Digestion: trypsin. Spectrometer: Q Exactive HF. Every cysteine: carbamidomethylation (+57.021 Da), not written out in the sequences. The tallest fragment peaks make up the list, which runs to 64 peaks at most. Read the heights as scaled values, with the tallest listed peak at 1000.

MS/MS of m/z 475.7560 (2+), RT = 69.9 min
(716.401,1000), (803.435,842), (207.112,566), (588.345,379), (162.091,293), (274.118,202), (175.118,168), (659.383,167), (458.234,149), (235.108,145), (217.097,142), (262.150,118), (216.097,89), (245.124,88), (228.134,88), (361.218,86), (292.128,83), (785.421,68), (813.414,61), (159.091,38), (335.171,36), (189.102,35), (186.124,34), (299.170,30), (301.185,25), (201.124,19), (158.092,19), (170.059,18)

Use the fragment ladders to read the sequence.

Since the precursor at m/z 475.7560 has charge 2+, its neutral mass is 949.497 Da.

y ions, from the C-terminus, starting at water plus a proton (19.018):
y1 175.118: +156.100 = R
y2 262.150: +87.032 = S
y3 361.218: +99.068 = V
y5 588.345: +227.127 = tentatively A + R, or L/I + N, or Q + V, order unknown
y6 659.383: +71.038 = A
y7 716.401: +57.018 = G
y8 803.435: +87.034 = S
What remains between the final y ion and the whole peptide (MH+)? 147.07 = F

For the b series, read from the N-terminus and start from a proton (1.007):
b2 235.108: +234.101 = tentatively A + Y, or F + S, or H + P, order unknown
b3 292.128: +57.020 = G

Putting the steps together: FSGA(227.127 Da)VSR. This is not a full sequence.

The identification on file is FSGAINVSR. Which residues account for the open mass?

IN accounts for the 227.127 gap (calc. 227.127).
Calculated mass 949.498 Da; observed 949.497 Da.

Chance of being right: 0.99
Explained peaks: y1-NH3 158.092 | y1 175.118 | a2 207.112 | internal-SGA 216.097 | b2-H2O 217.097 | internal-IN 228.134 | b2 235.108 | y2-NH3 245.124 | y2 262.150 | b3-H2O 274.118 | b3 292.128 | internal-AIN 299.170 | y3 361.218 | b5-H2O 458.234 | y5 588.345 | y6 659.383 | y7 716.401 | y8-H2O 785.421 | y8 803.435